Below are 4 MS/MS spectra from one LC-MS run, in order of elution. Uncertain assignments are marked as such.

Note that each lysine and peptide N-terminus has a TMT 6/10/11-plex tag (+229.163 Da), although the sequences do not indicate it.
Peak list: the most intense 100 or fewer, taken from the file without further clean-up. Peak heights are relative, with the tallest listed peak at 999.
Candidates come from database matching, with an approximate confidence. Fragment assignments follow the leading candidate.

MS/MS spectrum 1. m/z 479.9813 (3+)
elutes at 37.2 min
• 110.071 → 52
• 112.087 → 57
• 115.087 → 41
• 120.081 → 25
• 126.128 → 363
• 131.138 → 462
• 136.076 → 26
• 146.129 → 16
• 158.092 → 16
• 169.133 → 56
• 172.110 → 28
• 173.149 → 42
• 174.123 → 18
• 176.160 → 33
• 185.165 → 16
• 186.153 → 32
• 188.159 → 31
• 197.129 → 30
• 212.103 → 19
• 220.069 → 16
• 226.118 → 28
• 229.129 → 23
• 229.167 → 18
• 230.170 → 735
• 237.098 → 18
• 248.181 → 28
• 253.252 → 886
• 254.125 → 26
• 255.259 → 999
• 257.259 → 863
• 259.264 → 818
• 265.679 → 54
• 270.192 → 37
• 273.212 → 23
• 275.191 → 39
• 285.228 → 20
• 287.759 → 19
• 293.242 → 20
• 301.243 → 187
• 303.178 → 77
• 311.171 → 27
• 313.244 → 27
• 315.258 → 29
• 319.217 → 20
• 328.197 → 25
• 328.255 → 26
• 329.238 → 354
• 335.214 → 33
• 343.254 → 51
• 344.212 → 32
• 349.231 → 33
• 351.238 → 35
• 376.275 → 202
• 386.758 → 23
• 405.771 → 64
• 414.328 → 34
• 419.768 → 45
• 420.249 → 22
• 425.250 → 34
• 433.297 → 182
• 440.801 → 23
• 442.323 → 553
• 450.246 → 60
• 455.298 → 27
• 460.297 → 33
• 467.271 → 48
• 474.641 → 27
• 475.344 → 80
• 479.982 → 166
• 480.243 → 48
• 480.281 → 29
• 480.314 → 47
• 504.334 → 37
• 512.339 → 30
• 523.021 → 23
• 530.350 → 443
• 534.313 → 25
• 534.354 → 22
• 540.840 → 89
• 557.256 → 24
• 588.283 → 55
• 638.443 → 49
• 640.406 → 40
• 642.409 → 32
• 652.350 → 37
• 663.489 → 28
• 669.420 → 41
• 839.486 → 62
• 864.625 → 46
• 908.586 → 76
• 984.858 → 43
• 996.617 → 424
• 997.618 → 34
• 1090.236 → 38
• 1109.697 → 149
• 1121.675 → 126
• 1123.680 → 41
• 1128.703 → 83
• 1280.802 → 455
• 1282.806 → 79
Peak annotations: 112.087 [R-NH3 immonium]; 126.128 [reporter ion]; 131.138 [reporter ion]; 230.170 [tag ion]; 265.679 [y3²⁺]; 301.243 [a1]; 311.171 [int. PVN]; 329.238 [b1]; 335.214 [y4-NH3²⁺]; 376.275 [y1]; 414.328 [a2]; 433.297 [y2]; 442.323 [b2]; 467.271 [int. PVNR]; 479.982 [precursor³⁺]; 480.314 [precursor³⁺ M+1]; 512.339 [y3-H2O]; 530.350 [y3]; 638.443 [b4]; 669.420 [y4-NH3]; 908.586 [b6]; 996.617 [y7]; 997.618 [y7 M+1]; 1109.697 [y8]
Putative peptide: VIPVNRPGK
Confidence in the match: firm
Other candidates: -
Explained intensity: 42%

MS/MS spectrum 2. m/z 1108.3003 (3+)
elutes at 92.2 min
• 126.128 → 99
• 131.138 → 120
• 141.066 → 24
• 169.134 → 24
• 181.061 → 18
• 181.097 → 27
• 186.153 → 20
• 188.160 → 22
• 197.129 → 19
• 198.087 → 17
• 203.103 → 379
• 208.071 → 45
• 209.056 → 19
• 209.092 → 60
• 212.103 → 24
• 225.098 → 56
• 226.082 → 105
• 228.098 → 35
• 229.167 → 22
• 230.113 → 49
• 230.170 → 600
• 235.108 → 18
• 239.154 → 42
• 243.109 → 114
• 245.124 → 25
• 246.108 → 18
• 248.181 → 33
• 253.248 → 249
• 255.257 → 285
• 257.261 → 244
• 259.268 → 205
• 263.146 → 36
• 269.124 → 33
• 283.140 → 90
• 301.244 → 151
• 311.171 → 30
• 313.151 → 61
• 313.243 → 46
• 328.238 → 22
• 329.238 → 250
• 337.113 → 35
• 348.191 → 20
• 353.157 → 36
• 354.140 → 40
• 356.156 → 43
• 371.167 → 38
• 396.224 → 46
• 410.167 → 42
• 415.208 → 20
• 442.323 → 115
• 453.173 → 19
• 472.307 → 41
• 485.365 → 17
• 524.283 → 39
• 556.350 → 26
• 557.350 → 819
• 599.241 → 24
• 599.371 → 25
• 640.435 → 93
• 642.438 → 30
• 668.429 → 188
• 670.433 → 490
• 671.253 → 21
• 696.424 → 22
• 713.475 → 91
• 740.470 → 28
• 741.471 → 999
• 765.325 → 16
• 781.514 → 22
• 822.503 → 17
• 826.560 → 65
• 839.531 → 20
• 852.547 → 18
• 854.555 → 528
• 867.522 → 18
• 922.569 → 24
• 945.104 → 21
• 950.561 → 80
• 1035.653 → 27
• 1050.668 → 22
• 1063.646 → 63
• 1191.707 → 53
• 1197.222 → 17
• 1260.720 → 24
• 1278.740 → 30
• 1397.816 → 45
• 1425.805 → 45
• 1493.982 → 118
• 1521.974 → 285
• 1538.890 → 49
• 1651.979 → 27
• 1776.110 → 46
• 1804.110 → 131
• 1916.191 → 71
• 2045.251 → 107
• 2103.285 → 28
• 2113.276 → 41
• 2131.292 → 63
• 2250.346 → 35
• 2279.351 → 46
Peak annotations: 126.128 [reporter ion]; 131.138 [reporter ion]; 169.134 [int. PV-CO]; 197.129 [int. PV]; 203.103 [y2]; 212.103 [int. TQ-H2O]; 228.098 [int. SGT-H2O]; 230.113 [int. TQ]; 230.170 [tag ion]; 235.108 [int. SF]; 243.109 [int. QN]; 246.108 [int. SGT]; 283.140 [int. PGQ]; 301.244 [a1]; 311.171 [int. PVN]; 313.151 [y3-H2O]; 329.238 [b1]; 348.191 [int. SFL]; 371.167 [int. QNQ]; 396.224 [int. PGQL]; 442.323 [b2]; 472.307 [int. NK]; 524.283 [int. PGQLQ]; 557.350 [b3]; 642.438 [a4]; 668.429 [int. PVNK]; 670.433 [b4]; 713.475 [a5]; 741.471 [b5]; 822.503 [int. PVNKPG]; 826.560 [a6]; 854.555 [b6]; 1050.668 [b8]; 1493.982 [a10]; 1521.974 [b10]; 1776.110 [a13]; 1804.110 [b13]; 2045.251 [b15]; 2279.351 [b17]
Putative peptide: VLDLAIPVNKPGQLQSFLLSGTQNQPS
Confidence in the match: good
Other candidates: -
Explained intensity: 68%

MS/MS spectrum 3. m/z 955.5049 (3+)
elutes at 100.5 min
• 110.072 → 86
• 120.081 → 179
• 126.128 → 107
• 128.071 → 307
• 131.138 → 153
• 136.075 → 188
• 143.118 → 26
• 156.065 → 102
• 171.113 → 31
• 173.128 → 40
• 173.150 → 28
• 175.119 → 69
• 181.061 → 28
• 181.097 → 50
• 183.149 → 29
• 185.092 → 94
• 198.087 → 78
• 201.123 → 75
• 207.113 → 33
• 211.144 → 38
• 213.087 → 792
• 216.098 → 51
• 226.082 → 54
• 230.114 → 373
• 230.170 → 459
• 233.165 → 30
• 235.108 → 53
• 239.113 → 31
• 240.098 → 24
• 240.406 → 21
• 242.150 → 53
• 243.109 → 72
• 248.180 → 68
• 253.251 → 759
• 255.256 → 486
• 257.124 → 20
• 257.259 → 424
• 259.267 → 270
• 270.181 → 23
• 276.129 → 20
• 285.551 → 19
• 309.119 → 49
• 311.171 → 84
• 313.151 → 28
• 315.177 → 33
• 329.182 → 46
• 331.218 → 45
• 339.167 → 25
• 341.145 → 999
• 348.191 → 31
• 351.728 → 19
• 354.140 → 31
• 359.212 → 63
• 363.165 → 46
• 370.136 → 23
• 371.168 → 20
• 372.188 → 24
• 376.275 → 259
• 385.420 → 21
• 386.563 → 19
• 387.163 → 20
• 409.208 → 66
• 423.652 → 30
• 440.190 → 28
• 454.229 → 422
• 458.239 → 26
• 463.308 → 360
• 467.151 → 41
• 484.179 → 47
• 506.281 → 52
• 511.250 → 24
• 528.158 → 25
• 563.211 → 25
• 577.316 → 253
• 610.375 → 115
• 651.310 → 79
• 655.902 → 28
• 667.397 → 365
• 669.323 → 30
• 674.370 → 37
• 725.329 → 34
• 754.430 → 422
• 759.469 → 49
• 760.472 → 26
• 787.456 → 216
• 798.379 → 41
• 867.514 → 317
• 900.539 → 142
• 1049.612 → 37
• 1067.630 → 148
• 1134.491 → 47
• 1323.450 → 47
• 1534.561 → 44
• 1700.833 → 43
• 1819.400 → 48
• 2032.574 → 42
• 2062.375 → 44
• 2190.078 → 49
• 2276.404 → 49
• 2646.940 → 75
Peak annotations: none
Putative peptide: unknown

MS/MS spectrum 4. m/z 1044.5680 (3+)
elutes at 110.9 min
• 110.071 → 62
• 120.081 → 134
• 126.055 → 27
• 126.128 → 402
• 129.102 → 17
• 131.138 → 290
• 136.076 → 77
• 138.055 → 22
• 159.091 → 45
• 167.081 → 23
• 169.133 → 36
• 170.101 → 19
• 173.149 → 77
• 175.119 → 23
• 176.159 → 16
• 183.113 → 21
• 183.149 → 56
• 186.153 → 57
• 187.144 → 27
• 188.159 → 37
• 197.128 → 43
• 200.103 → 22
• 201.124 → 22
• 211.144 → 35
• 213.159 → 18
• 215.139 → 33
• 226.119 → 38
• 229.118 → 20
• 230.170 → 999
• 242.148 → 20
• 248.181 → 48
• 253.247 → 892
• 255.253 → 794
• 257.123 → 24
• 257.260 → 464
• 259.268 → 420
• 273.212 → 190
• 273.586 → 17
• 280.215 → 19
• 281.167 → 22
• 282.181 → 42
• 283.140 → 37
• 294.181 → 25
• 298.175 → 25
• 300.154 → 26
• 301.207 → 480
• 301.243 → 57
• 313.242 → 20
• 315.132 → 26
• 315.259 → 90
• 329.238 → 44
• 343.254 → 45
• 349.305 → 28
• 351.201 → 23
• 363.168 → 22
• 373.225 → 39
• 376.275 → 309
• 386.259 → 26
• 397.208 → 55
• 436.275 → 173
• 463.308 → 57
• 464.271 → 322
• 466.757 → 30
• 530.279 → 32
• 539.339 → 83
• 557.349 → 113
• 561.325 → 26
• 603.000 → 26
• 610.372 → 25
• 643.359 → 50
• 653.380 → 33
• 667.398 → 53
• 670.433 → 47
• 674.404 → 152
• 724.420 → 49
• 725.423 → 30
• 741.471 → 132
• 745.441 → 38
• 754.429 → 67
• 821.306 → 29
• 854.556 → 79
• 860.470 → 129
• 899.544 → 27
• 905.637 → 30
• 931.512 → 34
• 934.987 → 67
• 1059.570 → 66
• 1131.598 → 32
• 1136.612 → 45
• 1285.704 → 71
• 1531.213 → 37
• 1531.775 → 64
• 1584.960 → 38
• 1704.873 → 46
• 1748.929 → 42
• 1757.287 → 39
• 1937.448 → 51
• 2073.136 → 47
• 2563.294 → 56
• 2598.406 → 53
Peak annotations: none
Putative peptide: no confident match

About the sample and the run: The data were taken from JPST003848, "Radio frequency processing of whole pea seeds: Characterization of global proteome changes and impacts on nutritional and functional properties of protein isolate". Biological source: Lathyrus oleraceus subsp. oleraceus. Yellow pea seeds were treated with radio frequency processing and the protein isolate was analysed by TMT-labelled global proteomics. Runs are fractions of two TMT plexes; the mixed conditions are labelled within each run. Conditions of this sample: material: seed protein isolate. The digest was prepared with trypsin. The measurements were made on Q Exactive.